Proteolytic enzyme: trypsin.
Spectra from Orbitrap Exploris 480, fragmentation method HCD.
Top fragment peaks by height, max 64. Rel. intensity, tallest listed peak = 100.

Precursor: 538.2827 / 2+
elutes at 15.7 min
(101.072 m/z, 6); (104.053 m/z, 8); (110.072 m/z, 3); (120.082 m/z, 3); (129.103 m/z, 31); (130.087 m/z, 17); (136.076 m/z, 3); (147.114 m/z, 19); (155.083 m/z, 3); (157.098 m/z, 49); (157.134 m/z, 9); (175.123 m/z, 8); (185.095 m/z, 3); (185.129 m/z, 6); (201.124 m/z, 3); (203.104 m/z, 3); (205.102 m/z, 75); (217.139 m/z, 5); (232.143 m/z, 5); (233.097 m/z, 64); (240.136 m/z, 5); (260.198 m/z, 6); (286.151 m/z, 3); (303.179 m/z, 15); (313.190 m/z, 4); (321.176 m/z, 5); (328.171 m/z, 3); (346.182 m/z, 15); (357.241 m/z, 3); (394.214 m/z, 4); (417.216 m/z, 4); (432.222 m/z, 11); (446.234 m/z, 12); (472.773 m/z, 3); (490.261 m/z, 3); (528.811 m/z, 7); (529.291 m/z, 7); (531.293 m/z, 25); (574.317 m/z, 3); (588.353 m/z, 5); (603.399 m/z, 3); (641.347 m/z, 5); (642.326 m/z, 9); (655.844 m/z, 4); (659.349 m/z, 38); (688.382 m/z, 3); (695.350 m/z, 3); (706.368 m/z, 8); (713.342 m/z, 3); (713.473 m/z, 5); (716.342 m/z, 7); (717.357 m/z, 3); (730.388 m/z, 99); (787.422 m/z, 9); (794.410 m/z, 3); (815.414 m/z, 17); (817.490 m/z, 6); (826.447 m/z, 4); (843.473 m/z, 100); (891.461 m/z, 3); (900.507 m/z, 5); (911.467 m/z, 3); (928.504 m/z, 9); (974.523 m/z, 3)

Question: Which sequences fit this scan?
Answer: TMLAQVEQR [secure]

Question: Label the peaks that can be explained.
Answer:
ion	m/z
y2	303.179
y3	432.222
y4	531.293
y5	659.349
y6	730.388
y7	843.473
y8	974.523
b2	233.097
b3	346.182
b4	417.216
y2-17	286.151
y5-17	642.326
y5-18^2	321.176
y7-17	826.447
b3-18	328.171
a2	205.102
int(LA-28)	157.134
int(LA)	185.129
int(LAQ)	313.190
immonium Q	101.072
immonium M	104.053

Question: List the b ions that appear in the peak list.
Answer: b2, b3 and b4.

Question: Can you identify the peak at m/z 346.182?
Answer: Identity of m/z 346.182: b3 - the first 3 residues (TML), charge 1+.

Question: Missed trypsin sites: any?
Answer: There are none.